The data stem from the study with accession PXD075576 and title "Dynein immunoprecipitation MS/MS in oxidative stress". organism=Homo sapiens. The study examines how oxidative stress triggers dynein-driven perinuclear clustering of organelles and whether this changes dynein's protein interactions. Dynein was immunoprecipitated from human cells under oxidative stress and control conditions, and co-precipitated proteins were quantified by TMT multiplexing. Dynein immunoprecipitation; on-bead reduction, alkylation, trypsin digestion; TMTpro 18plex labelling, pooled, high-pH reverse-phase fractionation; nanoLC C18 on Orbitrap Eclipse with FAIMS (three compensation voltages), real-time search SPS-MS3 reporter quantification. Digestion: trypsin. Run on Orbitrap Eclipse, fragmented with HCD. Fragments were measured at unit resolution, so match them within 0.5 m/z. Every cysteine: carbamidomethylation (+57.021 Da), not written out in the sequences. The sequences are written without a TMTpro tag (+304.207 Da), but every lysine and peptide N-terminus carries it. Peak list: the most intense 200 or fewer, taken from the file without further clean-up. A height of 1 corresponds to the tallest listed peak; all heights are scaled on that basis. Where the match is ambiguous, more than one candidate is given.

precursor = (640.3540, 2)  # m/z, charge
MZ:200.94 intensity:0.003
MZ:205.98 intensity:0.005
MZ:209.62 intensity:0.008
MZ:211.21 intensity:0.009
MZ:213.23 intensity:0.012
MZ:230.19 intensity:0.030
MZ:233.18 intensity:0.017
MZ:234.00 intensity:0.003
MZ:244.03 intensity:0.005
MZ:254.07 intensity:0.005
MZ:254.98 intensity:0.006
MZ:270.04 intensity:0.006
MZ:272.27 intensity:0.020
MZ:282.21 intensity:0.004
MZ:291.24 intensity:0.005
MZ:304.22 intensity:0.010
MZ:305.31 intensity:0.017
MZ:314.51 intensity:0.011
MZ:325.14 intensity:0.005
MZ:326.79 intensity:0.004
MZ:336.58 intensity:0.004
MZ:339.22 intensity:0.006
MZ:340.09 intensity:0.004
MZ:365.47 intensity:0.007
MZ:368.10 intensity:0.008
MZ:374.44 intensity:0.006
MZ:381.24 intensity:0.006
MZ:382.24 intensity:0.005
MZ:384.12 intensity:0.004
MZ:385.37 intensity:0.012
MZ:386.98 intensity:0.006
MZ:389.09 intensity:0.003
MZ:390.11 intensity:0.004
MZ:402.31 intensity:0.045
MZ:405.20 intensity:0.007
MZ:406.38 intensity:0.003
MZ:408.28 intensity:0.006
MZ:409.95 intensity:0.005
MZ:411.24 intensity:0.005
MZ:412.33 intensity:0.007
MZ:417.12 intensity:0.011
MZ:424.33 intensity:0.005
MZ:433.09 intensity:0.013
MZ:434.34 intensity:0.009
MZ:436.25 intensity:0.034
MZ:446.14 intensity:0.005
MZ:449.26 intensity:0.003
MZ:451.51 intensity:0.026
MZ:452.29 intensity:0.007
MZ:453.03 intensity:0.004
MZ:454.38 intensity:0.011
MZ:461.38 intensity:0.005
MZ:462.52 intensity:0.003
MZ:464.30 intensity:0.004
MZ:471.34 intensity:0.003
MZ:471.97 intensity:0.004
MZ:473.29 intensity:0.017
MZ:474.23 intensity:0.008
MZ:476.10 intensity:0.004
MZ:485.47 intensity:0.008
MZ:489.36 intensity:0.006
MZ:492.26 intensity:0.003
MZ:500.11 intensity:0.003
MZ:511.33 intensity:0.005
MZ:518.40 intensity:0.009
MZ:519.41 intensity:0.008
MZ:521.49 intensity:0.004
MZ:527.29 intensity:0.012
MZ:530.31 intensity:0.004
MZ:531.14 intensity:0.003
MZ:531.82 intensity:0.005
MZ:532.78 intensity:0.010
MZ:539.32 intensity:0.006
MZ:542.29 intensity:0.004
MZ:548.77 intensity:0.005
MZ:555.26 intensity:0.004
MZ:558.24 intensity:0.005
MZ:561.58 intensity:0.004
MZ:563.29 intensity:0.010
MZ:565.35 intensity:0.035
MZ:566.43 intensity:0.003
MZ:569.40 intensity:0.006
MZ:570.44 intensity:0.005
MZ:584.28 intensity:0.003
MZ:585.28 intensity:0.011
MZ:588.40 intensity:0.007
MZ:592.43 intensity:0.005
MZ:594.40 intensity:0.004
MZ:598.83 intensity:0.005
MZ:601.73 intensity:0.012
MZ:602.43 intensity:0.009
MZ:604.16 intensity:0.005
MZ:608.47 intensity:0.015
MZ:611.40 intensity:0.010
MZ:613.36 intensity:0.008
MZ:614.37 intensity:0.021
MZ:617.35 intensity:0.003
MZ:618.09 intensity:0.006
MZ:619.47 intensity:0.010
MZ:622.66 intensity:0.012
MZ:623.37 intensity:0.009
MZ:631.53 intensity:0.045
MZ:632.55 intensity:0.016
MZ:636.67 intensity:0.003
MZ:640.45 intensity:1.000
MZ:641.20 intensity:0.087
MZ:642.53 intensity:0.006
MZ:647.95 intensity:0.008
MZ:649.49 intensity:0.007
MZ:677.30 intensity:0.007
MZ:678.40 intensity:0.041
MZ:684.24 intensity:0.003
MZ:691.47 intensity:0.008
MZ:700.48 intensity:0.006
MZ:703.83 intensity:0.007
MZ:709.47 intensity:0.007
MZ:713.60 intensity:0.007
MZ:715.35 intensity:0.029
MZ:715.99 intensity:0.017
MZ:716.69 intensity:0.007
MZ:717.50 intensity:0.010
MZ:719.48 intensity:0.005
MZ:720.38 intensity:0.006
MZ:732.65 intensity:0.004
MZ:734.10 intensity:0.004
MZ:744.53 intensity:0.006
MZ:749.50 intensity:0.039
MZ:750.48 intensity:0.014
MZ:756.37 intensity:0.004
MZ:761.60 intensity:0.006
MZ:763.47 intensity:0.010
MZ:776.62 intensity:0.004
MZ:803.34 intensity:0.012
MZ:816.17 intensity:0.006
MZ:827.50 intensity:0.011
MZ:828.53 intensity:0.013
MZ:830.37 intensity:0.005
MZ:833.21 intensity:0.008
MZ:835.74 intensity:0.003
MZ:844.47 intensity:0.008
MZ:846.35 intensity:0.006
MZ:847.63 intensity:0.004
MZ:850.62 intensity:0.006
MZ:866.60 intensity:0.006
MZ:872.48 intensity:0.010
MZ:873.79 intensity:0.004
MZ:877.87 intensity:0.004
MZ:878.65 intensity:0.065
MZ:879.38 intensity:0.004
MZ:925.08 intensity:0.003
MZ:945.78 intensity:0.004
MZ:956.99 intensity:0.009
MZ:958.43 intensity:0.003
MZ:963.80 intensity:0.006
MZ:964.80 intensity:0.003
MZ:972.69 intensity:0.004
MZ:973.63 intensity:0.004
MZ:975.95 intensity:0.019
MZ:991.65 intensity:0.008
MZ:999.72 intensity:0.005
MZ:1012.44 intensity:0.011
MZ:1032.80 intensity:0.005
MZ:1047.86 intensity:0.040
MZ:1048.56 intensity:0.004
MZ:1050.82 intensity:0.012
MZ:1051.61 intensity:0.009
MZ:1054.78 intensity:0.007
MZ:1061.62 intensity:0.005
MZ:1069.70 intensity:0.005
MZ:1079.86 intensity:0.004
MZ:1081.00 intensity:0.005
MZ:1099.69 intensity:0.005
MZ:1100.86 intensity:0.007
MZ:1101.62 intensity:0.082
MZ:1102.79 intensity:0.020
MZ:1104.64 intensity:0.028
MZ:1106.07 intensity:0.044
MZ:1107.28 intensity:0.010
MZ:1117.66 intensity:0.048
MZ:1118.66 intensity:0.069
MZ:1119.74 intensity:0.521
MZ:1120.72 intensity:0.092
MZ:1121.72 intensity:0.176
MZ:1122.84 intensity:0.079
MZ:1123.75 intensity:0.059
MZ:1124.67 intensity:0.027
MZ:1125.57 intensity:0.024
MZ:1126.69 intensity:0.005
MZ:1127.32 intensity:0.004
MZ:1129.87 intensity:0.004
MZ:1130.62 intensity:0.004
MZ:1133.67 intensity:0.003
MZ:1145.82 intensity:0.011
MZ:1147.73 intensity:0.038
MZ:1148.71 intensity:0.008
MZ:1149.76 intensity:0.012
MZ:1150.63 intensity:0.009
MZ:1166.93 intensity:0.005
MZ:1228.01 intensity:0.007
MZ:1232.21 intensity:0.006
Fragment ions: 402.31 y3+ +LNR; 436.25 b1+ +M; 565.35 b2+ +E; 678.40 b3+ +I; 749.50 b4+ +A; 878.65 b5+ +E; 272.27 y2-NH3+; 585.28 y5-NH3+; 827.50 y7-NH3+; 631.53 precursor-H2O++; 566.43 b2+ isotope; 750.48 b4+ isotope
Ranking:
- MEIAELNR (high)
Mods: only the fixed ones | Monoisotopic mass: 1278.6927 Da | Mass error: +0.6 ppm | Matched intensity: 9% | Protein match: Keratin, type II cytoskeletal 1b (KRT77, Q7Z794) | Taxon: Homo sapiens | Measured neutral mass: 1278.693 Da | Order not fixed by the main ion series: L6-R8